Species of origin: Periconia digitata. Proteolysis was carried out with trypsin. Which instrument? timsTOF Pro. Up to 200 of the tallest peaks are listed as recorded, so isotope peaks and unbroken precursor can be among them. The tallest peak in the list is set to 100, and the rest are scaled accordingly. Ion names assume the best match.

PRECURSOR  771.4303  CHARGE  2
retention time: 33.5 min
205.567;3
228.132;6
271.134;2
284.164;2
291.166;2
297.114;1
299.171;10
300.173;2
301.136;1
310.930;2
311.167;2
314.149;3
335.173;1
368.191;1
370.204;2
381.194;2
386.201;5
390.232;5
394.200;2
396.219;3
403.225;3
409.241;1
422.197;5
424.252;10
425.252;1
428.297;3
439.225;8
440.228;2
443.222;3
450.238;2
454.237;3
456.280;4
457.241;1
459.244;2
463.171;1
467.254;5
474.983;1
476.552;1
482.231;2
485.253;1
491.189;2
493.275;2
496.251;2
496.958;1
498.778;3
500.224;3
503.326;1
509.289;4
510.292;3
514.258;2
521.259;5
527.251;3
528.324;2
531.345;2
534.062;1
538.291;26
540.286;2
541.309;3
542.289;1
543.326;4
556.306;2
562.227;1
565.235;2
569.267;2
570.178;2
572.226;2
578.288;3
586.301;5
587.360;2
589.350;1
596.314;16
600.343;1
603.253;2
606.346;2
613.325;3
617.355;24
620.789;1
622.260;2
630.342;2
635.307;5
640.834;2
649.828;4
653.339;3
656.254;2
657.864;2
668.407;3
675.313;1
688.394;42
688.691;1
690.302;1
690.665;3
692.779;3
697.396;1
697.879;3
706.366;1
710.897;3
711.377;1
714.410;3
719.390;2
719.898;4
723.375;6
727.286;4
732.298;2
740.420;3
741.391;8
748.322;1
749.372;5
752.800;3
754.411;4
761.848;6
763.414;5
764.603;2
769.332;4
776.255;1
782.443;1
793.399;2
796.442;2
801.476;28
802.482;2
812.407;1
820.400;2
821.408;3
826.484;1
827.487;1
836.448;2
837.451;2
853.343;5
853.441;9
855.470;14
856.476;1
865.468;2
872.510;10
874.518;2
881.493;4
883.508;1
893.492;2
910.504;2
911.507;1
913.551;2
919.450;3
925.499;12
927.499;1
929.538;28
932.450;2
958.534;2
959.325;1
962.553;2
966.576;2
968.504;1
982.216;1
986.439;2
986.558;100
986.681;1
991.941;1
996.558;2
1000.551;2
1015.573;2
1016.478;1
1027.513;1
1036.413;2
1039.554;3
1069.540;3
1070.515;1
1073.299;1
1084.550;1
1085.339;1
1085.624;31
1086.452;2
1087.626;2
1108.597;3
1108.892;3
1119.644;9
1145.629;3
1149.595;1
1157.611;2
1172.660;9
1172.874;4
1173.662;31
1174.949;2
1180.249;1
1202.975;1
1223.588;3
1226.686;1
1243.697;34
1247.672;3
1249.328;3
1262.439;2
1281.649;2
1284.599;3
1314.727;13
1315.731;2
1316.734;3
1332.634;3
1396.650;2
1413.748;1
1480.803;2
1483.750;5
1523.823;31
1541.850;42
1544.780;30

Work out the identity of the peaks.
228.13 [b2]; 291.17 [y3]; 299.17 [b3]; 300.17 [b3 M+1]; 370.20 [b4]; 390.23 [y4]; 439.23 [b5-H2O]; 440.23 [b5-H2O M+1]; 457.24 [b5]; 538.29 [b6-H2O]; 543.33 [y13++]; 556.31 [b6]; 600.34 [y7-NH3]; 613.33 [b7]; 617.36 [y7]; 657.86 [y16++]; 688.39 [y8]; 714.41 [y17++]; 723.38 [b9-H2O]; 741.39 [b9]; 801.48 [y9]; 802.48 [y9 M+1]; 836.45 [b10-H2O]; 837.45 [b10-H2O M+1]; 872.51 [y10]; 925.50 [b11]; 929.54 [y11]; 986.56 [y12]; 1039.55 [b13]; 1085.62 [y13]; 1172.66 [y14]; 1226.69 [y15-NH3]; 1243.70 [y15]; 1314.73 [y16]; 1315.73 [y16 M+1]; 1316.73 [y16 M+2]; 1541.85 [prec]

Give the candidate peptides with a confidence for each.
#1 NLAASVGGALAGGLVGSK	0.99

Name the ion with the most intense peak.
The signal at m/z 986.558 is annotated y12: the last 12 residues (GGALAGGLVGSK), charge 1+.

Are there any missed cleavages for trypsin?
It has none.

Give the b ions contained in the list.
b2, b3, b4, b5, b6, b7, b9, b11 and b13.